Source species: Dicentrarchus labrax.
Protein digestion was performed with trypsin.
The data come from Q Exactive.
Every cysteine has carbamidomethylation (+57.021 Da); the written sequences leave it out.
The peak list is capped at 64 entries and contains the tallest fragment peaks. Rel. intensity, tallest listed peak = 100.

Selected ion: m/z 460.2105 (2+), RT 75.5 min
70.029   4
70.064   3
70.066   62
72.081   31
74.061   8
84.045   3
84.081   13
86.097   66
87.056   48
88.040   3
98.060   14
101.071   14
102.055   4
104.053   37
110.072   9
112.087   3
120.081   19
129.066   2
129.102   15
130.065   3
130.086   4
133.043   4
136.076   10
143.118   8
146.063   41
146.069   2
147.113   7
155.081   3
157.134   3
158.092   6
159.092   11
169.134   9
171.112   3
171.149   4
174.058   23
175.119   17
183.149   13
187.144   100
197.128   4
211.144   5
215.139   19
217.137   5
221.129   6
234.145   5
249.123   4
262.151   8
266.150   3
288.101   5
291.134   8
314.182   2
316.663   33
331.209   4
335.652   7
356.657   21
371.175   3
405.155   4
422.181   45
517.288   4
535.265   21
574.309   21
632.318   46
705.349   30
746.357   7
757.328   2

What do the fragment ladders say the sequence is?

The precursor ion (m/z 460.2105, charge 2+) has a neutral mass of 918.406 Da.

The y ladder begins at 19.018 (water plus a proton) and is read from the C-terminus:
y1 175.119: +156.101 = R
y2 262.151: +87.032 = S
y3 422.181: +160.030 = C(+57.02)
y4 535.265: +113.084 = L/I
y5 632.318: +97.053 = P
y6 746.357: +114.039 = N
Spacing between the final y ion and MH+: 173.06 = M with the terminal +42.01

With a proton (1.007) as the starting point, the b ladder from the N-terminus reads:
b1 174.058: +173.051 = M with the terminal +42.01
b2 288.101: +114.043 = N

The assignment is [+42.0106]-MNPLCSR, and calculation gives its mass as 918.405 Da. Telling L from I takes more than these masses.

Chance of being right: 99%
Annotated peaks:
70.066 → imm. P
86.097 → imm. L/I
87.056 → imm. N
104.053 → imm. M
112.087 → imm. R-NH3
133.043 → imm. C(cam)
146.063 → a1
158.092 → y1-NH3
174.058 → b1
175.119 → y1
183.149 → internal PL-CO
211.144 → internal PL
262.151 → y2
288.101 → b2
316.663 → y5(2+)
371.175 → internal PLC
405.155 → y3-NH3
422.181 → y3
535.265 → y4
632.318 → y5
746.357 → y6